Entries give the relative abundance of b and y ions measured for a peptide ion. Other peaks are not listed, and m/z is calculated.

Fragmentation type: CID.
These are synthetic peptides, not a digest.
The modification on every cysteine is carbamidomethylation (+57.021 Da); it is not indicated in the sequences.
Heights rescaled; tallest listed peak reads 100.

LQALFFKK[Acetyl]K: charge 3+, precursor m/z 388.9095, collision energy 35
242.150   11 [b2]
313.187   1 [b3]
370.229   3 [y5^2+]
426.771   3 [y6^2+]
462.289   100 [y7^2+]
526.319   21 [y8^2+]

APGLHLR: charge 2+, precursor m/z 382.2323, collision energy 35
169.097   6 [b2]
175.119   3 [y1]
226.119   2 [b3]
269.677   1 [y4^2+]
288.203   4 [y2]
298.187   24 [y5^2+]
339.203   9 [b4]
346.714   100 [y6^2+]
425.262   17 [y3]
476.262   3 [b5]
538.346   3 [y4]
589.346   3 [b6]
595.367   28 [y5]
692.420   2 [y6]

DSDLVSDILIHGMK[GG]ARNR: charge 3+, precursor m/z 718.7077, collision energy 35
318.093   9 [b3]
431.177   6 [b4]
473.754   2 [y7^2+]
530.246   4 [b5]
542.283   4 [y8^2+]
598.825   5 [y9^2+]
655.367   5 [y10^2+]
711.909   3 [y11^2+]
769.423   6 [y12^2+]
812.939   100 [y13^2+]
862.473   35 [y14^2+]
919.015   6 [y15^2+]
976.528   6 [y16^2+]

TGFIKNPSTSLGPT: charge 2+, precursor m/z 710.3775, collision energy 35
217.118   18 [y2]
274.140   19 [y3]
306.145   16 [b3]
387.224   10 [y4]
419.229   19 [b4]
423.229   2 [b8^2+]
473.753   4 [b9^2+]
474.256   16 [y5]
501.267   3 [y10^2+]
517.269   3 [b10^2+]
547.324   20 [b5]
557.809   10 [y11^2+]
573.811   19 [b11^2+]
575.304   13 [y6]
602.322   12 [b12^2+]
631.343   15 [y12^2+]
650.848   100 [b13^2+]
659.854   28 [y13^2+]
661.367   47 [b6]
662.336   22 [y7]
758.420   7 [b7]
759.388   46 [y8]
845.452   10 [b8]
873.431   45 [y9]
946.499   27 [b9]
1001.526   39 [y10]
1033.531   16 [b10]
1114.610   12 [y11]
1146.615   76 [b11]
1203.637   65 [b12]

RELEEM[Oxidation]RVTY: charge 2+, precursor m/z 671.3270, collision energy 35
528.278   50 [b4]
580.790   25 [b9^2+]
657.320   100 [b5]
685.334   25 [y5]

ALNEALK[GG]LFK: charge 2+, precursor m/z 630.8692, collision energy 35
185.128   3 [b2]
294.181   30 [y2]
299.171   6 [b3]
381.747   1 [y5^2+]
407.265   45 [y3]
427.740   4 [b7^2+]
428.214   12 [b4]
481.787   13 [y7^2+]
484.282   3 [b8^2+]
499.251   20 [b5]
538.809   100 [y8^2+]
557.816   3 [b9^2+]
595.351   28 [y9^2+]
612.335   39 [b6]
649.403   54 [y4]
762.487   54 [y5]
833.524   50 [y6]
854.473   26 [b7]
962.567   24 [y7]
967.557   28 [b8]
1076.610   31 [y8]
1114.625   39 [b9]